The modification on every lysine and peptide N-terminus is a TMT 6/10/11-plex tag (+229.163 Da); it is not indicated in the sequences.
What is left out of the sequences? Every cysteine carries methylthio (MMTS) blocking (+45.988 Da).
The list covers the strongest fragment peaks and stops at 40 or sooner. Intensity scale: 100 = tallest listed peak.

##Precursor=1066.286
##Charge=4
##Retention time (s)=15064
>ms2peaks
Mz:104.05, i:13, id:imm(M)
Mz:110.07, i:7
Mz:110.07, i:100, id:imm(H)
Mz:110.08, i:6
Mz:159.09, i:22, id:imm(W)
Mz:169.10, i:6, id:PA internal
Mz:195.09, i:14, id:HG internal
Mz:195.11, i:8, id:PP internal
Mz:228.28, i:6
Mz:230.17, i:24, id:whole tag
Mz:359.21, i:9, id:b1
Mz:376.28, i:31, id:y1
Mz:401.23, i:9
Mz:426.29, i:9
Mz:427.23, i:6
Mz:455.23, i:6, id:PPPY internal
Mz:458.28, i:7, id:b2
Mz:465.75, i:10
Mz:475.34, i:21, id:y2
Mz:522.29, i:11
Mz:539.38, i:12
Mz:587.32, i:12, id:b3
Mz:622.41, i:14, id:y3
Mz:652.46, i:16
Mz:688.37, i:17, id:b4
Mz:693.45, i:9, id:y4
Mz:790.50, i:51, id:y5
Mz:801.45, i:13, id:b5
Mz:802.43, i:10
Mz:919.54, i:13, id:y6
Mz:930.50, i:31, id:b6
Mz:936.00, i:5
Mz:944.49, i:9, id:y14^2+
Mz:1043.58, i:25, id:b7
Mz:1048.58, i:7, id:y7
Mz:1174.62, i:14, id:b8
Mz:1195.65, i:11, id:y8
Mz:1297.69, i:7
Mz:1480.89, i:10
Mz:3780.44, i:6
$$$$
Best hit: EVETIELMTTNLEWLHGCPPPYHTFEEPAFVK (99%)
Intensity explained: 79%; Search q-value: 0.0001; Protein: Cytochrome c oxidase subunit 1 (COX1, A0A6M5U676); Residues: 481-512; Observed mass: 4261.115 Da; Residues whose order the peaks leave open: T9-C18, P19-T24

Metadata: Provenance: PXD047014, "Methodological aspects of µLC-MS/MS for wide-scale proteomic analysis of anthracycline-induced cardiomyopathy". This sample is of Oryctolagus cuniculus origin. Proteolysis was carried out with trypsin. Setup: Q Exactive, HCD.